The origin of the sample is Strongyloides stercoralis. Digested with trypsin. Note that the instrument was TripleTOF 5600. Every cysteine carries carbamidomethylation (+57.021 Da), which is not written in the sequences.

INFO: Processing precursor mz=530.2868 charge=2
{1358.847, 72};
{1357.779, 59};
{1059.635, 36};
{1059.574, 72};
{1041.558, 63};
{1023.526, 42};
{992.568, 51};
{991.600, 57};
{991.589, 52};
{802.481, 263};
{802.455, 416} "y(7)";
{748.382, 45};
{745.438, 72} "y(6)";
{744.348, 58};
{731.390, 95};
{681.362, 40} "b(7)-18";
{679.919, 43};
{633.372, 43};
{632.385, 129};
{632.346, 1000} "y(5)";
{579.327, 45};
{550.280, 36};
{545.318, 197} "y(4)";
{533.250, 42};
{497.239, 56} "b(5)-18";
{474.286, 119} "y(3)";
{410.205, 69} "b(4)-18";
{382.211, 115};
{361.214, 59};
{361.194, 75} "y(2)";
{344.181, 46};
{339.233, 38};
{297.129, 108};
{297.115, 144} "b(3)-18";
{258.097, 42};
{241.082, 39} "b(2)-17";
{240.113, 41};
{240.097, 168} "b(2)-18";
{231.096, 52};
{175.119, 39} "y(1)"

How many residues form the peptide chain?
9 residues.

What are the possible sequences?
  EQGLSALWR [high, 99%]